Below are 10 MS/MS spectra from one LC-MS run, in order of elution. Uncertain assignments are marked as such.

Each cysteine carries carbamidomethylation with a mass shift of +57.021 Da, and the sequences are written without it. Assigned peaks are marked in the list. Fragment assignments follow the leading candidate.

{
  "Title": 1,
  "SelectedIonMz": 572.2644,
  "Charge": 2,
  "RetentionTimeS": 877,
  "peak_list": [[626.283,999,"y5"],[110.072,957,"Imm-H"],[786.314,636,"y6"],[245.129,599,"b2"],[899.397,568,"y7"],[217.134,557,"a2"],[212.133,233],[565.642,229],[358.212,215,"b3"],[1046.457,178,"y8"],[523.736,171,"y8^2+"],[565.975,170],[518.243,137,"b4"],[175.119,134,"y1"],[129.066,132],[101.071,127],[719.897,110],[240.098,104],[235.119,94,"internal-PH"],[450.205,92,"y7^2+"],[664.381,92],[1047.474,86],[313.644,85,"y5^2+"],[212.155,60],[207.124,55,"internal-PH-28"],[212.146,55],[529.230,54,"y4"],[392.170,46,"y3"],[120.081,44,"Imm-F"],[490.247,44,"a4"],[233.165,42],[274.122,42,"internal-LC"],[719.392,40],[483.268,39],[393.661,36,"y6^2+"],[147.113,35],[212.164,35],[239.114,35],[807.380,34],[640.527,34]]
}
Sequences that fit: {"PFLCPHCGR": "99%"}
PTMs: only the fixed ones
Theoretical neutral mass: 1142.5114 Da
Backbone bonds with an ion: 7 of 8
Order not fixed by the main ion series: C7-G8

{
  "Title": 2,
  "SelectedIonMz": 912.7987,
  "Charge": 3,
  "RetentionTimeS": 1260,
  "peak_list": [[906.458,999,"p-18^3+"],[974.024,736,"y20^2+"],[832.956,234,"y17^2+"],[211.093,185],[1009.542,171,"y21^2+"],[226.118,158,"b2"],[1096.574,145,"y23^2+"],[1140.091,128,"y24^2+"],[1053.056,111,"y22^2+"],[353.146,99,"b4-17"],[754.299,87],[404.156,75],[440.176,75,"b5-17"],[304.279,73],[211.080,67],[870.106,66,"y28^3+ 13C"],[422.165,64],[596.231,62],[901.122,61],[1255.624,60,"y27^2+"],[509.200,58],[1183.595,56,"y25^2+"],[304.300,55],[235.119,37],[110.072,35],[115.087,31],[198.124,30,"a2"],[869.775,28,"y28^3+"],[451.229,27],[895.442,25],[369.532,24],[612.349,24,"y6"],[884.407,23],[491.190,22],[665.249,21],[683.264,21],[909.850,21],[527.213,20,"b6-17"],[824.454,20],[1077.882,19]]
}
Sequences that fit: {"QPGSSSSSAPGQPSTGVARPTVSSGPVPR picked at isotope +1": "90%"}
PTMs: none
Theoretical neutral mass: 2734.3634 Da
Backbone bonds with an ion: 10 of 28
Order not fixed by the main ion series: G3-S4, P10-Q12, P13-S23, S24-R29

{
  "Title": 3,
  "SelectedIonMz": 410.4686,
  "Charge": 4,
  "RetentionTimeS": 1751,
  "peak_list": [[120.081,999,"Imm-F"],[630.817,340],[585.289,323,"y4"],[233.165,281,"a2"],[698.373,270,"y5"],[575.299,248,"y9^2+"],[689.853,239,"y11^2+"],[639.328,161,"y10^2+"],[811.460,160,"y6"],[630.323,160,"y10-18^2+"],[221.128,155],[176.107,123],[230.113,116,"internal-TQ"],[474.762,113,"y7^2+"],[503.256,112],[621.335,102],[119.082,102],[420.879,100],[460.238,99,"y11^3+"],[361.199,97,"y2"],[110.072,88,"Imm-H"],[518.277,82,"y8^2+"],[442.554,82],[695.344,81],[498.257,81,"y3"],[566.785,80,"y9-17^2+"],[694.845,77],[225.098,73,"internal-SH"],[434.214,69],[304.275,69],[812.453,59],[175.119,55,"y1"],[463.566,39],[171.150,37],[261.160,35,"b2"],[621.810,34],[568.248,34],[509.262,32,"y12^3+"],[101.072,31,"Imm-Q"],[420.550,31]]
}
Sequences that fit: {"LFTQNSHLISHWR": "99%"}
PTMs: none
Theoretical neutral mass: 1637.8427 Da
Backbone bonds with an ion: 12 of 12
Order not fixed by the main ion series: none

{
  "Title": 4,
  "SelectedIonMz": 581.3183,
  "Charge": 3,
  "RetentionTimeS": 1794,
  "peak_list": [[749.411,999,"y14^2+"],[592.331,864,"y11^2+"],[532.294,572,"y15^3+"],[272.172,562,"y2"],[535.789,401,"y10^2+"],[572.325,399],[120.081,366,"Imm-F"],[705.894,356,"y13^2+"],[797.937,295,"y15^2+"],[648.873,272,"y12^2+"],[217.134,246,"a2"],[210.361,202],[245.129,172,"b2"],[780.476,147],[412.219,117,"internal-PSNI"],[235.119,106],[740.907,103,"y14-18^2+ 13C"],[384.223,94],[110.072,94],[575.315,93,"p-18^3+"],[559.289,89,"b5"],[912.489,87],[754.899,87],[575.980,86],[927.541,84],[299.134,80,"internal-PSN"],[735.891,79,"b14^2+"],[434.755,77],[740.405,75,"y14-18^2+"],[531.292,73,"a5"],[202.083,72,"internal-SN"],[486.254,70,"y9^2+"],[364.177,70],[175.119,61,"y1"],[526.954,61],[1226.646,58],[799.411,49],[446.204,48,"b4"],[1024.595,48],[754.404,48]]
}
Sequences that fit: {"FPSNIIVTNGAAREPR": "99%"}
PTMs: none
Theoretical neutral mass: 1740.9271 Da
Backbone bonds with an ion: 9 of 15
Order not fixed by the main ion series: T8-E14

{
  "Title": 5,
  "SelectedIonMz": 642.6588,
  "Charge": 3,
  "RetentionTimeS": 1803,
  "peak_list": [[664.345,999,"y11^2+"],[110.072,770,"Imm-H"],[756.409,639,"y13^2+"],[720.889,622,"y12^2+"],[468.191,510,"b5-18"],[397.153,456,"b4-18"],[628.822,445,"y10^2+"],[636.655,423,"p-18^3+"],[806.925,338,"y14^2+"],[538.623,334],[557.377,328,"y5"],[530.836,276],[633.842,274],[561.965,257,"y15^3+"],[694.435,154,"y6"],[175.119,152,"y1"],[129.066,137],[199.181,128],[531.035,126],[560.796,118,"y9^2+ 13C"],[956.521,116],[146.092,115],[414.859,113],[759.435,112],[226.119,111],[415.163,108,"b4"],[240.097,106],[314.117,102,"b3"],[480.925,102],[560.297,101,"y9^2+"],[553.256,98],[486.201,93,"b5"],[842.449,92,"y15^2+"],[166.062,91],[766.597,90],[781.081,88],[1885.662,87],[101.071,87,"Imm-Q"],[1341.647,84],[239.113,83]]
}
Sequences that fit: {"[Gln->pyro-Glu]-QMATALAHCHQHGLVLR": "99%"}
PTMs: cyclisation to pyroglutamate on the N-terminus
Theoretical neutral mass: 1924.9512 Da
Backbone bonds with an ion: 10 of 16
Order not fixed by the main ion series: Q1-M2, C9-Q11, G13-L16

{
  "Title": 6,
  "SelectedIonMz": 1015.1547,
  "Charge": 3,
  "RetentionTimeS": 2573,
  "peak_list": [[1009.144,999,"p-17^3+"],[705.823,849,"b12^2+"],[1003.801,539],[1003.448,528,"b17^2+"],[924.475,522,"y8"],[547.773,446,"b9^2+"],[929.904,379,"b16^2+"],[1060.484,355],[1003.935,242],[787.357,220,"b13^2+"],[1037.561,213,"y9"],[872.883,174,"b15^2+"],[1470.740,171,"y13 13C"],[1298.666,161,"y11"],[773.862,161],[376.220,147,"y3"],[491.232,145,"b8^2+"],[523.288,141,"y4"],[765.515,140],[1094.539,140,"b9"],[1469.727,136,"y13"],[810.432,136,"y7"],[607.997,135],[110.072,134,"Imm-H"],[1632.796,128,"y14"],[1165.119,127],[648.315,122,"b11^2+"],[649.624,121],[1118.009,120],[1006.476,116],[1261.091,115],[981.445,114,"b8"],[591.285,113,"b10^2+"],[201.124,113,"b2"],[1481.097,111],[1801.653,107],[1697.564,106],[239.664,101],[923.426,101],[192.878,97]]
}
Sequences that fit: {"ISCRPETHISNDYGNNFLNSSLFTQK picked at isotope +1": "90%"}
PTMs: only the fixed ones
Theoretical neutral mass: 3041.4301 Da
Backbone bonds with an ion: 14 of 25
Order not fixed by the main ion series: I1-S2, C3-H8, G14-N15, S20-L22, T24-K26

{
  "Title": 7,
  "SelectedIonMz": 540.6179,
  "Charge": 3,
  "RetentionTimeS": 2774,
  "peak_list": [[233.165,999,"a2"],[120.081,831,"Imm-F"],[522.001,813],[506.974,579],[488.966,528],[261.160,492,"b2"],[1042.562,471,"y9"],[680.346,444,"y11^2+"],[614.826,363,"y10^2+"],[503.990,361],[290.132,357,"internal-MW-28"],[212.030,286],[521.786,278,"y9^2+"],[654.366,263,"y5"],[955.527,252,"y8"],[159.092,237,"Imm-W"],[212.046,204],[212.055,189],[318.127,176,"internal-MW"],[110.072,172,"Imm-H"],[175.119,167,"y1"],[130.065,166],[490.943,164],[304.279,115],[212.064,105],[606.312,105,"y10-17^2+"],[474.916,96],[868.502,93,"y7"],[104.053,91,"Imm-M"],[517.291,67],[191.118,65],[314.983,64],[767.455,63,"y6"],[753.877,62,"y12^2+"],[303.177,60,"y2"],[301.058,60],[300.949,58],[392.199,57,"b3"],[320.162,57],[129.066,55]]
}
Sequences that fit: {"LFMWSSTLITHQR": "99%"}
PTMs: none
Theoretical neutral mass: 1618.8290 Da
Backbone bonds with an ion: 10 of 12
Order not fixed by the main ion series: I9-H11

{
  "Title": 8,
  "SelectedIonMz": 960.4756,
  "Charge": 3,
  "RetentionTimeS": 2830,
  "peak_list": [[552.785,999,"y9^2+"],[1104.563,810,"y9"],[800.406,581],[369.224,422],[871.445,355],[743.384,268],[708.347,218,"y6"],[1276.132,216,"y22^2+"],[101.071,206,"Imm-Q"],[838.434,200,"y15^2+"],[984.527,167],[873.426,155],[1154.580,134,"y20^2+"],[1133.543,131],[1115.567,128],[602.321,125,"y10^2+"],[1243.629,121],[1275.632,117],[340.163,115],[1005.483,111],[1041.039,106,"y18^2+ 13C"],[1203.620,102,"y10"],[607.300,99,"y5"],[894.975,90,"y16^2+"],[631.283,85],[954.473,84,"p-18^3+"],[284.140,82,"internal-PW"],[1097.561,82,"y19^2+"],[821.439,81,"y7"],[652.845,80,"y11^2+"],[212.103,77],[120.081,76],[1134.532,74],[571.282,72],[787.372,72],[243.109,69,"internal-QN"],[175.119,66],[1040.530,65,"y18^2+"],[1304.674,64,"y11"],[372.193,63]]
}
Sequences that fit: {"LSQN[Deamidated]QNNYQISGNLTVPWITGCSRK": "30%", "LSQNQ[Deamidated]NNYQISGNLTVPWITGCSRK": "25%", "LSQ[Deamidated]NQNNYQISGNLTVPWITGCSRK": "20%", "LSQNQNNYQISGNLTVPWITGCSRK picked at isotope +1": "10%", "something unlisted": "15%"}

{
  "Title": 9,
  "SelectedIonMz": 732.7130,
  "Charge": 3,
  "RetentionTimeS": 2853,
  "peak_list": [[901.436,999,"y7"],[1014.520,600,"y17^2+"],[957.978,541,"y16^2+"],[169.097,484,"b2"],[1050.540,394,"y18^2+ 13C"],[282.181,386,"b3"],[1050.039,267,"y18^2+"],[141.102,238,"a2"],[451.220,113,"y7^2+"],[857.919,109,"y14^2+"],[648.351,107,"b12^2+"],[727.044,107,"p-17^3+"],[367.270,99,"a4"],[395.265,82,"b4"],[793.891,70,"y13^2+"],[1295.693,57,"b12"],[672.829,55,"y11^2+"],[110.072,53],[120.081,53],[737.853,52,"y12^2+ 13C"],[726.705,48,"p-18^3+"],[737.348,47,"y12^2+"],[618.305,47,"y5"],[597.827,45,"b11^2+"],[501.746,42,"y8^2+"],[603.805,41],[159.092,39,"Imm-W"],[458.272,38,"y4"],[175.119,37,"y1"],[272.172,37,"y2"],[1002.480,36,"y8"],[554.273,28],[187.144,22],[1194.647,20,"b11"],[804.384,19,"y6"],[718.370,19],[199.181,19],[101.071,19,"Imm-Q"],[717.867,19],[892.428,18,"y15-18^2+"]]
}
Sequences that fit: {"PALISQLERGETPWCSVPR": "99%"}
PTMs: only the fixed ones
Theoretical neutral mass: 2195.1157 Da
Backbone bonds with an ion: 15 of 18
Order not fixed by the main ion series: R9-E11, S16-V17

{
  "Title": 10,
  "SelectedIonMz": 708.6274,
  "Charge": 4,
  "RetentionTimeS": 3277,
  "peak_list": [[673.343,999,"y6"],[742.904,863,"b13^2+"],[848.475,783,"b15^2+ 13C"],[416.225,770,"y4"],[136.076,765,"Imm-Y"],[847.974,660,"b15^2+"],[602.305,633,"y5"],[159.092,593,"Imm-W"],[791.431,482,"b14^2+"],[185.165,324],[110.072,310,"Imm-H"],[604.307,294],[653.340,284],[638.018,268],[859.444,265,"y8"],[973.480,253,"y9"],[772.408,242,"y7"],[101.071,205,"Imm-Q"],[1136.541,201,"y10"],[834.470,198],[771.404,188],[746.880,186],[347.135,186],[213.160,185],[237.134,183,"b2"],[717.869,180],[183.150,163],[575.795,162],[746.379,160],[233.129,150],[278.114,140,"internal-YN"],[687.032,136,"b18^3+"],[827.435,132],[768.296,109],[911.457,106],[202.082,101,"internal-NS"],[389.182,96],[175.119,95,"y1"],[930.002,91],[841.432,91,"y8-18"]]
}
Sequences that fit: {"VHLQFLGHPILNDPIYNSVAWGPSR picked at isotope +1": "90%"}
PTMs: none
Theoretical neutral mass: 2829.4715 Da
Backbone bonds with an ion: 11 of 24
Order not fixed by the main ion series: V1-H2, L3-D13, G22-S24

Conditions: The sample comes from Homo sapiens. Deep site-specific mapping of SUMO2/3 acceptor lysines in human U2OS cells using a lysine-deficient (K0) SUMO enrichment strategy, with analysis of co-modification by phosphorylation and other PTMs. Replicate preparations in several series were analysed both unfractionated and as peptide fractions. Sample conditions: strain: U2OS; material: cells; method: Q Exactive HF; fraction: F6. Peptides were generated by digestion with trypsin. The fragments were produced by HCD.